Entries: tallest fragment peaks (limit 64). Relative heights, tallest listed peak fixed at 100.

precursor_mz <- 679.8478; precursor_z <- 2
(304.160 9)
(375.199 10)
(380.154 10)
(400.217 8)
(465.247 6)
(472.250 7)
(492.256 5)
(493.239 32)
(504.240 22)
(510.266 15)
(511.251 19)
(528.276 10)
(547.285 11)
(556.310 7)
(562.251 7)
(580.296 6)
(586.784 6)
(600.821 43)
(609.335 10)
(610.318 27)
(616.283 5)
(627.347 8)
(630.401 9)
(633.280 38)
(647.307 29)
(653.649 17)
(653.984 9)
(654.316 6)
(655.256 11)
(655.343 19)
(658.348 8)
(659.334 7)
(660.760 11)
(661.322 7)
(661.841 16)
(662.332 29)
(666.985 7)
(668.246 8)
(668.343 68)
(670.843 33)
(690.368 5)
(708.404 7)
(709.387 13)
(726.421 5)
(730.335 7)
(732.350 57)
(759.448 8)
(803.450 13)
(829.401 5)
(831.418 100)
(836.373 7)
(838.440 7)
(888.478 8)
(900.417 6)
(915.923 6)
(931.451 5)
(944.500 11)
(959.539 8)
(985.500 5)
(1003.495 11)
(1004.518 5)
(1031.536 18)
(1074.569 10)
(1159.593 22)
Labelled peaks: 304.160 y2 +ER; 375.199 y3 +A; 504.240 y4 +E; 633.280 y5 +E; 732.350 y6 +V; 831.418 y7 +V; 944.500 y8 +I; 1031.536 y9 +S; 1159.593 y10 +Q; 580.296 y10²⁺; 528.276 b5; 627.347 b6 +V; 726.421 b7 +V; 510.266 b5-H2O; 511.251 b5-NH3; 609.335 b6-H2O; 610.318 b6-NH3; 708.404 b7-H2O; 709.387 b7-NH3; 838.440 b8-NH3; 670.843 p-H2O²⁺; 400.217 int. AQSI
Candidate sequences:
1. QAQSIVVEEAER (prob. 99%)
PTMs: none
Precursor mass error: -2.0 ppm
Matched intensity: 47%
Observed mass: 1357.681 Da
Stretches of unproven order: Q1-A2, E11-R12

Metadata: Peptides were generated by digestion with trypsin. The fragmentation method was CID, and the measurements were made on LTQ Orbitrap Velos.